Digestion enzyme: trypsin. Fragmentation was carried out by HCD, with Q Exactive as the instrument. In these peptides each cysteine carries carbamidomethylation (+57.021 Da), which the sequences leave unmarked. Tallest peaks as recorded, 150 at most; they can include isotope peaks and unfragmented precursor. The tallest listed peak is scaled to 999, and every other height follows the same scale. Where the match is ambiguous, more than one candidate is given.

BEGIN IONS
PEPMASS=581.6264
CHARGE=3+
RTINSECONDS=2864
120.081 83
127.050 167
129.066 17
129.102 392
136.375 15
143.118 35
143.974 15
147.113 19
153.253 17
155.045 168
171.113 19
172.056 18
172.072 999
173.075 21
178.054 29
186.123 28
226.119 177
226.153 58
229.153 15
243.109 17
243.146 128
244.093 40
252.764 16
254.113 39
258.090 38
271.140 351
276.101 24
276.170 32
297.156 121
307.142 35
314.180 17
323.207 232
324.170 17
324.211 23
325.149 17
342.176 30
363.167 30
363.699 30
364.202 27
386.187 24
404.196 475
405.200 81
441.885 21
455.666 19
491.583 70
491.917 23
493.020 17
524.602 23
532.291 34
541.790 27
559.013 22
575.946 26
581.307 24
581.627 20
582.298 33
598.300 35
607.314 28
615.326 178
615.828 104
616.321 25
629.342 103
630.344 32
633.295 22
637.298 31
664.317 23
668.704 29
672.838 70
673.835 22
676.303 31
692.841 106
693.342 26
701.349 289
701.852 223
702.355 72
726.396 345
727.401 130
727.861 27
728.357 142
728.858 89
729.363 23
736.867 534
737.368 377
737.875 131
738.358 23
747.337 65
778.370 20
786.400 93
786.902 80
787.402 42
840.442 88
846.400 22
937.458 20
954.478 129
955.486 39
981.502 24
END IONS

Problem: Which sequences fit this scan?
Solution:
1. GNVAGDFKNNPPKPCK - 99%

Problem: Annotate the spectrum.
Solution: b2 172.072; y13 2+ 736.867; y3 404.196; y1-H2O 129.102; y13 2+ M+1 737.368; b3 271.140; y6 726.396; y12 2+ 701.349; PPK internal 323.207; y12 2+ M+1 701.852; y10 2+ 615.326; b2-NH3 155.045; y13-NH3 2+ 728.357; y13 2+ M+2 737.875; y6 M+1 727.401; y8 954.478; a3 243.146; y12-NH3 2+ 692.841; y10 2+ M+1 615.828; y5 629.342; y14 2+ 786.400; y13-NH3 2+ M+1 728.858; y7 840.442; imm(F) 120.081; y3 M+1 405.200; y14 2+ M+1 786.902; y12 2+ M+2 702.355; y11 2+ 672.838; y13 3+ 491.583; PK internal 226.153; y14 2+ M+2 787.402; AGD internal 244.093; b3-NH3 254.113; y8 M+1 955.486; PC internal 258.090; VA-CO internal 143.118; y2 307.142; y4 532.291; y5 M+1 630.344; FK internal 276.170; y6 2+ 363.699; b4 342.176; y6 2+ M+1 364.202; y13-H2O 2+ 727.861; y9 2+ 541.790; parent-NH3 3+ 575.946; y12-NH3 2+ M+1 693.342; b8-H2O 2+ 386.187; y13 3+ M+1 491.917; y14 3+ 524.602; y13-NH3 2+ M+2 729.363; PPK internal M+1 324.211; b2 M+1 173.075; y8-NH3 937.458; parent 3+ 581.627; VA internal 171.113; y1 147.113; b4-H2O 324.170; AG internal 129.066; a4 314.180; b4-NH3 325.149